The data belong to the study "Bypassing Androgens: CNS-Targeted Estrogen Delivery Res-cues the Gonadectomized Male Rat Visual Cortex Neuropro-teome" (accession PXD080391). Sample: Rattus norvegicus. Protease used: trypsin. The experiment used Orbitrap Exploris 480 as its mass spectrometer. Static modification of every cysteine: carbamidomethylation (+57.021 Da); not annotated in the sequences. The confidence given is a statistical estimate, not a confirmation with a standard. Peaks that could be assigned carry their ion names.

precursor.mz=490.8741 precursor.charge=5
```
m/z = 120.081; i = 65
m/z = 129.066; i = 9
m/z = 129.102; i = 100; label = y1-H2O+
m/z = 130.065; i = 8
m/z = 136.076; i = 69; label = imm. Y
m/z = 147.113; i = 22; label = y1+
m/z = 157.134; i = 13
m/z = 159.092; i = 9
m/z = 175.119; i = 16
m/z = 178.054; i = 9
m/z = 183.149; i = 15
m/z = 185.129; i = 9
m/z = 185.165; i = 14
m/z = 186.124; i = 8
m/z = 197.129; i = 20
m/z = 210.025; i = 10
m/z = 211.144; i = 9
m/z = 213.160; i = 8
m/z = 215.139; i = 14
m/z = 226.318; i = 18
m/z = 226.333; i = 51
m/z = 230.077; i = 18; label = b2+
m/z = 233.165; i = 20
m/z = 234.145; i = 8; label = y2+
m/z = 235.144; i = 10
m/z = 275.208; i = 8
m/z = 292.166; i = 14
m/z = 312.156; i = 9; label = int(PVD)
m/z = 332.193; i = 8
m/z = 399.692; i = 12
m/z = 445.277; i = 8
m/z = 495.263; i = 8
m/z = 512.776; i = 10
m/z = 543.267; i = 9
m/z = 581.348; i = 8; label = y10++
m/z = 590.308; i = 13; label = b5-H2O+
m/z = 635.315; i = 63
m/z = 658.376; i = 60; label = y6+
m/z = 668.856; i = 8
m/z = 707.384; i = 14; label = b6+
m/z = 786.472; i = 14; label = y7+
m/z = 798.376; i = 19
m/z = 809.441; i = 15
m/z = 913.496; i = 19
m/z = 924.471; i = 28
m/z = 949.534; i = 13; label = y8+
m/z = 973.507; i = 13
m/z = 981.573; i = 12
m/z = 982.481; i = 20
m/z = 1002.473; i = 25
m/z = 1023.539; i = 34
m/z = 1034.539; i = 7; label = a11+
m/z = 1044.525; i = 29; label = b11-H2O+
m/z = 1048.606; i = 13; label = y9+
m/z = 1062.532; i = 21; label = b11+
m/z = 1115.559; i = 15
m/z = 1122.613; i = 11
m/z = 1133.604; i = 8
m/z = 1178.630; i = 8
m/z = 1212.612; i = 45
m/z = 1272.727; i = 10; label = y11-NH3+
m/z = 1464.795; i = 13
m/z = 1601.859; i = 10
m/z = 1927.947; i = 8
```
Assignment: DNIKHVPGGGSVQIVYKPVDLSK
Reliability: 90%
Theoretical neutral mass: 2449.3329 Da
Error: +0.5 ppm
Protein match: Microtubule-associated protein (Mapt, F1LST4)
Protein positions: 606-628
Organism: Rattus norvegicus
Precursor neutral mass: 2449.334 Da
Residues the ladder does not order: D1-N2, I3-V6, P7-S11, V12-Q13, P18-L21